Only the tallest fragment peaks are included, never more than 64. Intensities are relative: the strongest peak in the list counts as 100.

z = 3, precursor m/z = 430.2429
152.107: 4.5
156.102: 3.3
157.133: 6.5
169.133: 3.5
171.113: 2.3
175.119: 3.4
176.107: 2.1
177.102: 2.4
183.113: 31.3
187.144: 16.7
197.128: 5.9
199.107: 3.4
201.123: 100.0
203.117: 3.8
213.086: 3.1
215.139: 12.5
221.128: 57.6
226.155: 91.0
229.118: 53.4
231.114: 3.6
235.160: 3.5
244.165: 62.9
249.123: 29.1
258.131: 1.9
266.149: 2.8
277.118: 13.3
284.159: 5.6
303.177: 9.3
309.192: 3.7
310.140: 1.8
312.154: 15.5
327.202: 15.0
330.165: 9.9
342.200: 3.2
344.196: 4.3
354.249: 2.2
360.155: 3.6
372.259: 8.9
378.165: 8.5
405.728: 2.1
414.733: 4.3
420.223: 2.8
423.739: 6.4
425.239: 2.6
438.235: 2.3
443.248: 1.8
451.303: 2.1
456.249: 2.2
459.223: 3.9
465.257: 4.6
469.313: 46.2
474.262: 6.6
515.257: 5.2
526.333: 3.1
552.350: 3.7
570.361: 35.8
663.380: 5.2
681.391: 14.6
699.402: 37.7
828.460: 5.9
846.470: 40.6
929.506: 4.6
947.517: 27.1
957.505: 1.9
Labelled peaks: 171.113 -> int. TP-CO | 187.144 -> int. LT-CO | 197.128 -> int. LT-H2O | 199.107 -> int. TP | 201.123 -> a2 | 215.139 -> int. LT | 221.128 -> int. TF-CO | 226.155 -> y2-H2O | 229.118 -> b2 | 231.114 -> int. TF-H2O | 235.160 -> y4++ | 244.165 -> y2 | 249.123 -> int. TF | 277.118 -> int. FE | 309.192 -> int. TPK-H2O | 312.154 -> int. DLT-H2O | 327.202 -> int. TPK | 330.165 -> int. DLT | 342.200 -> b3 | 354.249 -> y3-H2O | 360.155 -> int. TFE-H2O | 372.259 -> y3 | 378.165 -> int. TFE | 414.733 -> y7-H2O++ | 423.739 -> y7++ | 425.239 -> b4-H2O | 443.248 -> b4 | 451.303 -> y4-H2O | 465.257 -> y8-H2O++ | 469.313 -> y4 | 474.262 -> y8++ | 552.350 -> y5-H2O | 570.361 -> y5 | 681.391 -> y6-H2O | 699.402 -> y6 | 828.460 -> y7-H2O | 846.470 -> y7 | 929.506 -> y8-H2O | 947.517 -> y8
Sequences that fit:
#1 LDLTFETPKPK	high, 99%
Elemental formula: C60H97N13O18 | Theoretical neutral mass: 1287.7075 Da | Bonds covered: 8 of 10 | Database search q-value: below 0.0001 | From protein: Aspartyl/glutamyl-tRNA(Asn/Gln) amidotransferase subunit B (gatB, Q5LPK1) | Protein positions: 2-12 | Measured neutral mass: 1287.707 Da | Order not fixed by the main ion series: L1-D2, P10-K11

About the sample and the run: Species in the dataset: Alteromonas macleodii and Ruegeria pomeroyi DSS-3. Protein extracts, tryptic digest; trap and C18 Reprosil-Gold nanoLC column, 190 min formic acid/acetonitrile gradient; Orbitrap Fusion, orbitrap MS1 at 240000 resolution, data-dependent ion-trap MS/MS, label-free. The sample: strain: DSS-3; material: cells; medium: acetate. The enzyme used for digestion was trypsin. The data come from Orbitrap Fusion.